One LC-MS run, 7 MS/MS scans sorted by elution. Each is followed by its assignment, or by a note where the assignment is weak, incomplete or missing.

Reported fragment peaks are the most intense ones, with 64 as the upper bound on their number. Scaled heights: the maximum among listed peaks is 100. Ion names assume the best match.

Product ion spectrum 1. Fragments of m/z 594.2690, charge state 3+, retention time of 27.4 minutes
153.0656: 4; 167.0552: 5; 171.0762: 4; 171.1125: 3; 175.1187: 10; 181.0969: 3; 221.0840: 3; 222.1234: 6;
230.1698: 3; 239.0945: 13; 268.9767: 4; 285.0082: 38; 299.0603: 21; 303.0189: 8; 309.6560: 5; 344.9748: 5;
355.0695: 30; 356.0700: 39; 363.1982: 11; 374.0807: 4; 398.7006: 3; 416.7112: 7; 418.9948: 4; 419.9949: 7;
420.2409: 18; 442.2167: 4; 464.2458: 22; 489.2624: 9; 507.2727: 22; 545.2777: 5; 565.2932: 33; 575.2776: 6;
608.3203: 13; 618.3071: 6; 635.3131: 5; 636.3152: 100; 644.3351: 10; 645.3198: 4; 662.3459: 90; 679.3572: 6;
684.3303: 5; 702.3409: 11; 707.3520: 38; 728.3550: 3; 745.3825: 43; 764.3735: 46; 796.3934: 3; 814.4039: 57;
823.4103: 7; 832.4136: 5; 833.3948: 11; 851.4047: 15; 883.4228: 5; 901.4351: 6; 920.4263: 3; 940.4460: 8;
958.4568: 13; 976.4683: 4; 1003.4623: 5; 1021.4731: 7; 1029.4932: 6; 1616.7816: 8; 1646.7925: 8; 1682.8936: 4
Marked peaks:
ion	m/z
y1 +R	175.12
y3 +ST	363.20
y4 +T	464.25
y5 +T	565.29
y6 +P	662.35
b1 +(tmtpro)-D	420.24
b2 +S	507.27
b3 +E	636.32
b4 +A	707.35
b5 +G	764.37
b6 +S	851.40
y6-18	644.34
y6-17	645.32
y7-98	745.38
y8-98	832.41
y8-98^2+	416.71
y10-98	976.47
b2-18	489.26
b3-18	618.31
b6-18	833.39
b7-18	920.43
b8-98	1021.47
a3	608.32
a4	679.36
a6	823.41
Candidate: (tmtpro)-DSEAGSST(ph)PTTSTR
Probability correct: 98%
Formula: C61[13C]7H115N18[15N]2O33P | Precursor error: +0.2 ppm | Protein's organism: Mus musculus

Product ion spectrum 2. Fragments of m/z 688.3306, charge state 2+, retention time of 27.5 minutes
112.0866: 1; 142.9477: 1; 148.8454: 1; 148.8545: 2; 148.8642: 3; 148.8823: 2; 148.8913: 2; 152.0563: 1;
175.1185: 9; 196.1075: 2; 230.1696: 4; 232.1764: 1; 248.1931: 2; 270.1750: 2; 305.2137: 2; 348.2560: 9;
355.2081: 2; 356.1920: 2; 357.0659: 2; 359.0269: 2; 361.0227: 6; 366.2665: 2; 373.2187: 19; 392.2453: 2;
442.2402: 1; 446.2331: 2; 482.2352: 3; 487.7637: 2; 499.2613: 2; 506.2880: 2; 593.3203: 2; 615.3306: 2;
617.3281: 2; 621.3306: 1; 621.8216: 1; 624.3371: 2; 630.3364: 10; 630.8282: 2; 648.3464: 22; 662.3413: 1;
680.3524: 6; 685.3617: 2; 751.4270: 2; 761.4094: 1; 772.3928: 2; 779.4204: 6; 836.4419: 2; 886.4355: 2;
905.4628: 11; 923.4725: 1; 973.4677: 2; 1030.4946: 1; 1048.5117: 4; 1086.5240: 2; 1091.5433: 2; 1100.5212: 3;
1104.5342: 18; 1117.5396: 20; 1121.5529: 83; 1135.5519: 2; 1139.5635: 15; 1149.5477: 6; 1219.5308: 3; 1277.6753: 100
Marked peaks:
ion	m/z
y1 +R	175.12
y3 +PT	373.22
b1 +(tmtpro)-S	392.25
b2 +N	506.29
b3 +S	593.32
b4 +S	680.35
b5 +V	779.42
b6 +G	836.44
y3-18	355.21
y3-17	356.19
y4-98	442.24
y5-98	499.26
y7-98	685.36
y8-98	772.39
y9-98	886.44
b4-18	662.34
b5-18	761.41
b7-98	905.46
a5	751.43
immonium R-17	112.09
cleaved tag	305.21
Candidate: (tmtpro)-SNSSVGS(ph)PTR
Probability correct: 99%
Formula: C46[13C]7H92N15[15N]2O23P | Precursor error: +0.1 ppm | Protein's organism: Mus musculus

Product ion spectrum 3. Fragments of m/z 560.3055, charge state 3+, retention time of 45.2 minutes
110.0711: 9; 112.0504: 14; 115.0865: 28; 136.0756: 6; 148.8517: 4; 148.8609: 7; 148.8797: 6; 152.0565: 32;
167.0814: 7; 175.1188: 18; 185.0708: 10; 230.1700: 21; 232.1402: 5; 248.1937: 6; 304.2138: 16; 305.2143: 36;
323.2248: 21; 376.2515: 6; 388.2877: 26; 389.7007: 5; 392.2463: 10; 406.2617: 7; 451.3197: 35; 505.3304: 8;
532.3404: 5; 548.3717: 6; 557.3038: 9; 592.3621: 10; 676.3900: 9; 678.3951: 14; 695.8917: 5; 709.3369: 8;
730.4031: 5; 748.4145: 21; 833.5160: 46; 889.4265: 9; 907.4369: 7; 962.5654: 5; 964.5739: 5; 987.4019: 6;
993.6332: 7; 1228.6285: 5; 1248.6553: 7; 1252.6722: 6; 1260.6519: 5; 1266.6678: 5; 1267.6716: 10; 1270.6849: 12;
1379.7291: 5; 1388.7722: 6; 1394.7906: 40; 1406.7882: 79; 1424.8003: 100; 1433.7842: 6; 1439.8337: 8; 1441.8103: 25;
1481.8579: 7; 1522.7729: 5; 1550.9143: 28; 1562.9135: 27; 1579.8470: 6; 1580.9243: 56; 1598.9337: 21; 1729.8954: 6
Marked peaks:
ion	m/z
y1 +R	175.12
y2^2+ +K(tmtpro)	304.21
y4 +PE	833.52
b1 +(tmtpro)-S	392.25
b2 +L	505.33
b3 +S	592.36
b5-98	748.41
cleaved tag	305.21
Candidate: (tmtpro)-SLSSS(ph)PEK(tmtpro)R
Probability correct: 85%
Alternative assignments: (tmtpro)-SLSS(ph)SPEK(tmtpro)R (prob. 15%)
The peaks do not settle the modification site.
Formula: C56[13C]14H122N15[15N]4O25P | Precursor error: -0.1 ppm | Protein's organism: Mus musculus

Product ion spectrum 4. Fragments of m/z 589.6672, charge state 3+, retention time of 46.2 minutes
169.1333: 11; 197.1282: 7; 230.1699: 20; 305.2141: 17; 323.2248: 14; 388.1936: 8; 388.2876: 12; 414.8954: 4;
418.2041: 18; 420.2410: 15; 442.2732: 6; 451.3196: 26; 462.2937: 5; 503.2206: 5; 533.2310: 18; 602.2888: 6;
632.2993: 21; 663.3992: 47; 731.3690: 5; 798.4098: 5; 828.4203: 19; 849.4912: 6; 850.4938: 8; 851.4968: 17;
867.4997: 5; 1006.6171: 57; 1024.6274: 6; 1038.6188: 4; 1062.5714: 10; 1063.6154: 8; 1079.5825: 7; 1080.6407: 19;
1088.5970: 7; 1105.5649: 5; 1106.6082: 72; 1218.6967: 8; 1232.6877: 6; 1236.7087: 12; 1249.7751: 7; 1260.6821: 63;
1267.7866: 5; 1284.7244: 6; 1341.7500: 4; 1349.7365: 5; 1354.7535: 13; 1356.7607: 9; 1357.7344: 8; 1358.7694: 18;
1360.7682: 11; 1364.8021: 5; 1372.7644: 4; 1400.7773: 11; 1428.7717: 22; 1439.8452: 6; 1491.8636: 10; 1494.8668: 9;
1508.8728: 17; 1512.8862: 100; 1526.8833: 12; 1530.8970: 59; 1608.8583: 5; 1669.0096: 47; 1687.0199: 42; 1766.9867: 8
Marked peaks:
ion	m/z
y1 +K(tmtpro)	451.32
y3 +PD	663.40
b1 +(tmtpro)-D	420.24
b3^2+ +AK(tmtpro)	462.29
y6-98	1249.78
b4-98	1006.62
b6-98	1218.70
parent	1766.99
cleaved tag	305.21
Candidate: (tmtpro)-DAK(tmtpro)T(ph)PDK(tmtpro)
Probability correct: 95%
Formula: C56[13C]21H131N12[15N]6O25P | Precursor error: +0.0 ppm | Protein's organism: Mus musculus

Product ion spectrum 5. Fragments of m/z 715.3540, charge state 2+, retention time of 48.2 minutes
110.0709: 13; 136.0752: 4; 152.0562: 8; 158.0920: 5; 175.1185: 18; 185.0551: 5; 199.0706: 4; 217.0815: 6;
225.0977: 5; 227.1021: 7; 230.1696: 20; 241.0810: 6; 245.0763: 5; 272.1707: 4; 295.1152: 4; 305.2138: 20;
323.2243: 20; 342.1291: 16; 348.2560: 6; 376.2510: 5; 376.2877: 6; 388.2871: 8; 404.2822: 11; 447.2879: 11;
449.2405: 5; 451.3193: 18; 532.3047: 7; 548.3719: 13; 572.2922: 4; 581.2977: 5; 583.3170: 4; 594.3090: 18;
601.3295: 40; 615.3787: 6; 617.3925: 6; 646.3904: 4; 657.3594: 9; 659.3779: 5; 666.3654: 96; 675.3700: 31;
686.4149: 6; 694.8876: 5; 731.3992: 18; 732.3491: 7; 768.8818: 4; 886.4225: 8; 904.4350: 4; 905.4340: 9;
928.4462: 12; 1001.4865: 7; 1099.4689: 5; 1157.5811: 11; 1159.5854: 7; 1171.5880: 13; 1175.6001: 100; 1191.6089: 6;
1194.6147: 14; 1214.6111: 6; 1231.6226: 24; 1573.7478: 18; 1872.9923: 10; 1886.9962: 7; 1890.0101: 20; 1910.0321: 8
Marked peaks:
ion	m/z
y1 +R	175.12
y5	601.33
b1 +(tmtpro)-V	404.28
y1-17	158.09
y5-18	583.32
y9-98	928.45
b5-98	731.40
a1	376.29
parent-98^2+	666.37
cleaved tag	305.21
Candidate: (tmtpro)-VSNGS(ph)PSLER
Probability correct: 85%
Formula: C50[13C]7H98N15[15N]2O23P | Precursor error: -0.0 ppm | Protein's organism: Mus musculus

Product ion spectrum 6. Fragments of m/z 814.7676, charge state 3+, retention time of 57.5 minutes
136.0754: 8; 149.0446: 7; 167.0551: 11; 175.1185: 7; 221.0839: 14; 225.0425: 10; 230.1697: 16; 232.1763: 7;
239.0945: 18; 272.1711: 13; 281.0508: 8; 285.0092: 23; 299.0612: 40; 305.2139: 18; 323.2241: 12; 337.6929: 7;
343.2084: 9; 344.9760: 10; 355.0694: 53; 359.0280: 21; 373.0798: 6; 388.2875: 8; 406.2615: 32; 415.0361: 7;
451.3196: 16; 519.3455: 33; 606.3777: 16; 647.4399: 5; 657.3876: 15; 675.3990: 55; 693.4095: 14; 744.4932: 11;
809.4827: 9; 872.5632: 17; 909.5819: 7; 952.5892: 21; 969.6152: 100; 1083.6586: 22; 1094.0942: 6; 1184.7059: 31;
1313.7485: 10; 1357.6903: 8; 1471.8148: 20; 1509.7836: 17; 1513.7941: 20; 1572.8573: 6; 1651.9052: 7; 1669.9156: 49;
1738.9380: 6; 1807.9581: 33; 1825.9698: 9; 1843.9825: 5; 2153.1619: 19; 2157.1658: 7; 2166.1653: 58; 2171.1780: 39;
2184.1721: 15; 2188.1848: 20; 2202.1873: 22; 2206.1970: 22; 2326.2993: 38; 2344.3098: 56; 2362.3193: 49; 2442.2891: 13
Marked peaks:
ion	m/z
y1 +R	175.12
y2 +P	272.17
y3 +A	343.21
y5 +PK(tmtpro)	872.56
y6 +P	969.62
y7 +N	1083.66
y8 +T	1184.71
y9 +E	1313.75
y11 +GT	1471.81
y12 +T	1572.86
y13 +P	1669.92
b1 +(tmtpro)-T	406.26
b2 +L	519.35
b3 +S	606.38
y6-17	952.59
y13-18	1651.91
y14-98	1738.94
y15-98	1825.97
b4-98	675.40
parent	2442.29
cleaved tag	305.21
Candidate: (tmtpro)-TLSS(ph)PTGTETNPPK(tmtpro)APR
Probability correct: 80%
Alternative assignments: (tmtpro)-TLSSPT(ph)GTETNPPK(tmtpro)APR (prob. 15%)
The peaks do not settle the modification site.
Protein's organism: Mus musculus

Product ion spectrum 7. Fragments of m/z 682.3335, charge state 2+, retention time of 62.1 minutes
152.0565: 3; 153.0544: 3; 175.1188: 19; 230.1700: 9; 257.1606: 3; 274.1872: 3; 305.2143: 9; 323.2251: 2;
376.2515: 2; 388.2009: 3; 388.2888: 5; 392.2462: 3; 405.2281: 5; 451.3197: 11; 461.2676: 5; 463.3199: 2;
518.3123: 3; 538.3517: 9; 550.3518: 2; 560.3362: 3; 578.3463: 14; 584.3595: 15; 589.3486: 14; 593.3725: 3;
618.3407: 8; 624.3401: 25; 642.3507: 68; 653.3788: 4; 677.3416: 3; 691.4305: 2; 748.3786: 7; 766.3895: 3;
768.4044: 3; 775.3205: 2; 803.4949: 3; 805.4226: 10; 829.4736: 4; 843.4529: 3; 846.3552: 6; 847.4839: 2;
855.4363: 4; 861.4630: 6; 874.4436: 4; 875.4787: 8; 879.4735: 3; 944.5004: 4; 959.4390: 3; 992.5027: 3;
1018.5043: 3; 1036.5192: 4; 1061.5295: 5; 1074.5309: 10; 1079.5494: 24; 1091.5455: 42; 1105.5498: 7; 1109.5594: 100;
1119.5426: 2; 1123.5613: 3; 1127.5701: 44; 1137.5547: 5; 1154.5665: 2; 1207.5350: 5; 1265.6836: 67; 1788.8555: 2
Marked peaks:
ion	m/z
y1 +R	175.12
y2 +V	274.19
y3 +M	405.23
y4 +I	518.31
y5 +A	589.35
y7 +SE	805.42
b1 +(tmtpro)-S	392.25
b4 +S(ph)SE	775.32
b5 +A	846.36
b6 +I	959.44
y2-17	257.16
y3-17	388.20
y8-98	874.44
b2-98	461.27
b4-98	677.34
b5-98	748.38
b6-98	861.46
b7-98	992.50
cleaved tag	305.21
Candidate: (tmtpro)-SS(ph)SEAIMVR
Probability correct: 98%
Formula: C47[13C]7H96N13[15N]2O21PS | Precursor error: -1.1 ppm | Protein's organism: Mus musculus

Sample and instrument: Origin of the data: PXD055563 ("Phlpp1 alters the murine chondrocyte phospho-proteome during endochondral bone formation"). Sample source (organism): Mus musculus. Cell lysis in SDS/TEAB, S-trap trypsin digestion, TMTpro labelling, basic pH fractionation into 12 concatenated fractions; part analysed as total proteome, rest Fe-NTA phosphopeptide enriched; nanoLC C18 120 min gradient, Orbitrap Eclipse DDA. Sample details: material: chondrocytes; extract: phosphopeptide enriched (Fe-NTA); fraction: 11. Enzyme used for proteolysis: trypsin.